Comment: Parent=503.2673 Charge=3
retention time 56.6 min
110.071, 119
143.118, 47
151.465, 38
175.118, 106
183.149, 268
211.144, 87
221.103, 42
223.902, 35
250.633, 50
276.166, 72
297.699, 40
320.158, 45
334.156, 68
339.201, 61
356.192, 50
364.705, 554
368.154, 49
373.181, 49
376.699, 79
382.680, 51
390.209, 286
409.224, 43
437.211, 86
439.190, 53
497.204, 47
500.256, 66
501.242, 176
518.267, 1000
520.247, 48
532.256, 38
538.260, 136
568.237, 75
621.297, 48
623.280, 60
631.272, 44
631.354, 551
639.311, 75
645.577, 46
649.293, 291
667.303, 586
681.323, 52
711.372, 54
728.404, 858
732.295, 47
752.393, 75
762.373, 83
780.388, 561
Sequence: VAEHTEIPLQNTR (secure, 99%)
Theoretical neutral mass: 1506.7791 Da
Bonds covered: 9 of 12
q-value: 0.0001
Precursor neutral mass: 1506.780 Da
Order not shown by the fragments: V1-H4
Assignments:
m/z 110.071: Imm-H
m/z 143.118: a2
m/z 175.118: y1
m/z 183.149: int(IP-CO)
m/z 211.144: int(IP)
m/z 250.633: y4-H2O(2+)
m/z 276.166: y2
m/z 334.156: b6(2+)
m/z 339.201: int(PLQ)
m/z 356.192: y6-NH3(2+)
m/z 364.705: y6(2+)
m/z 368.154: int(EHT)
m/z 373.181: y3-NH3
m/z 390.209: y3
m/z 437.211: b4
m/z 439.190: int(AEHT)
m/z 500.256: y4-H2O
m/z 501.242: y4-NH3
m/z 518.267: y4
m/z 520.247: b5-H2O
m/z 538.260: b5
m/z 631.354: y5
m/z 639.311: a6
m/z 649.293: b6-H2O
m/z 667.303: b6
m/z 711.372: y6-NH3
m/z 728.404: y6
m/z 752.393: a7
m/z 762.373: b7-H2O
m/z 780.388: b7

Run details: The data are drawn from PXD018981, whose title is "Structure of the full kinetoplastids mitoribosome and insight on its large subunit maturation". The study covers Leishmania tarentolae and Trypanosoma cruzi cruzi. Digest: trypsin. Recorded on Q Exactive.